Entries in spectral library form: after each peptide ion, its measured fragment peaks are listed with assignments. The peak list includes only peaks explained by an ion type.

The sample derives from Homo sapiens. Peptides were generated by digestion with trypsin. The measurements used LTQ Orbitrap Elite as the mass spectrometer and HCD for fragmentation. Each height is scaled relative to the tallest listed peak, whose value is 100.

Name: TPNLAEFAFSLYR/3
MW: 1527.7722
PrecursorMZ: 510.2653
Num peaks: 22
120.08 100 imm. F
136.08 6 imm. Y
175.12 9 y1
199.11 3 b2
212.10 9 internal PN
321.16 7 y2-NH3
325.19 6 internal PNL
338.18 12 y2
396.22 7 internal PNLA
426.23 5 b4
451.26 15 y3
479.26 6 b5-H2O
497.27 5 b5
538.30 49 y4
608.30 4 b6-H2O
626.32 16 b6
667.35 5 y5-H2O
685.36 41 y5
745.39 4 a7
755.38 4 b7-H2O
756.40 8 y6
773.38 5 b7
Confidence: 0.99

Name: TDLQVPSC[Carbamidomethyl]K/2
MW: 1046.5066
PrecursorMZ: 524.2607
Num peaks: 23
129.10 10 y1-H2O
130.09 5 y1-NH3
133.04 4 imm. C(cam)
147.11 6 y1
189.09 15 a2
217.08 35 b2
228.13 4 internal QV
242.15 23 internal LQ
284.16 4 internal VPS
307.14 20 y2
312.15 4 b3-H2O
327.11 7 internal PSC[Carbamidomethyl]-H2O
330.17 8 b3
345.12 6 internal PSC[Carbamidomethyl]
394.18 12 y3
458.22 7 b4
473.22 10 y4-H2O
491.23 100 y4
572.28 5 y5-H2O
590.30 32 y5
700.35 4 y6-H2O
701.32 14 y6-NH3
718.35 11 y6
Confidence: 0.99

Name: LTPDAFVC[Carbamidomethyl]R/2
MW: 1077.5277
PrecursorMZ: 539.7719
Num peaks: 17
120.08 19 imm. F
175.12 15 y1
185.09 23 internal PD-CO
187.14 41 a2
213.09 40 internal PD
215.14 23 b2
284.12 22 internal PDA
318.12 9 y2-NH3
335.15 12 y2
423.70 4 y7-H2O++
431.19 8 internal PDAF
432.70 69 y7++
434.22 24 y3
581.29 39 y4
652.32 93 y5
767.35 100 y6
864.40 93 y7
Confidence: 0.99

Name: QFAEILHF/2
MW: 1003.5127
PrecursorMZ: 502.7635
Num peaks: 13
120.08 36 imm. F
201.09 27 internal AE
248.14 21 a2
258.12 16 b2-H2O
303.14 100 y2
416.23 14 y3
458.20 37 b4-H2O
493.76 24 p-H2O++
529.31 17 y4
571.28 39 b5-H2O
658.34 14 y5
684.36 22 b6-H2O
729.39 19 y6
Confidence: 0.99

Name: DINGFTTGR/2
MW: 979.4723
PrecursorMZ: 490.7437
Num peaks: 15
120.08 10 imm. F
158.09 4 y1-NH3
172.07 5 internal NG
175.12 8 y1
201.12 100 a2
215.11 3 y2-NH3
229.12 13 b2
232.14 4 y2
319.14 4 internal NGF
333.19 9 y3
434.24 23 y4
581.30 11 y5
638.32 26 y6
735.34 20 y7-NH3
752.37 55 y7
Confidence: 0.99